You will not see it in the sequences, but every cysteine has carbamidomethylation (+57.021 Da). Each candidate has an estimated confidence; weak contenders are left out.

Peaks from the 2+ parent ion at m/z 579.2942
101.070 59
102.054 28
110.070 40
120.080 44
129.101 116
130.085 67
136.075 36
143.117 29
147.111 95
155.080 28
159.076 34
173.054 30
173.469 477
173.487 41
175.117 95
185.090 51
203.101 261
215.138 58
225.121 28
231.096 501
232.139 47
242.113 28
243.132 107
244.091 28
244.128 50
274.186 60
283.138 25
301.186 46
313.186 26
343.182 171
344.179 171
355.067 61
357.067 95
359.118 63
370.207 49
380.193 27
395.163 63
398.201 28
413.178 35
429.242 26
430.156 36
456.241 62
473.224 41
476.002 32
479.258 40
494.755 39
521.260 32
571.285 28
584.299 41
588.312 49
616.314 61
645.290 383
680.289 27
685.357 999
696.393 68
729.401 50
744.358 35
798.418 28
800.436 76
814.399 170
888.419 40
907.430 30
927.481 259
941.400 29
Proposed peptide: TELEPGQEVR
Match probability: 99%
Next best: n/a
Modifications: none | Mass error: +1.2 ppm | Matched intensity: 51% | Bond coverage: 5 of 9 | Protein match: Arpin (ROHU_026362, A0A498MAU7) | Residues: 253-262 | Taxon: Labeo rohita | Measured neutral mass: 1156.574 Da | Stretches of unproven order: T1-E2, P5-E8
Labelled peaks: 685.357 (y6); 231.096 (b2); 203.101 (a2); 927.481 (y8); 344.179 (b3); 343.182 (y6^2); 814.399 (y7); 243.132 (internal EL); 175.117 (y1); 274.186 (y2); 101.070 (immonium Q); 215.138 (internal EL-CO); 473.224 (b4); 225.121 (internal EL-H2O); 155.080 (internal PG); 102.054 (immonium E); 283.138 (internal PGQ)

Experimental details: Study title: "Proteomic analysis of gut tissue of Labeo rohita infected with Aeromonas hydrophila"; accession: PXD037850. Species of origin: Labeo rohita. Sample conditions: material: intestine tissue; treatment: vehicle (PBS injection); time: 48 hours post infection. The protease here was trypsin. For these measurements the instrument was Orbitrap Fusion and fragmentation was done by HCD.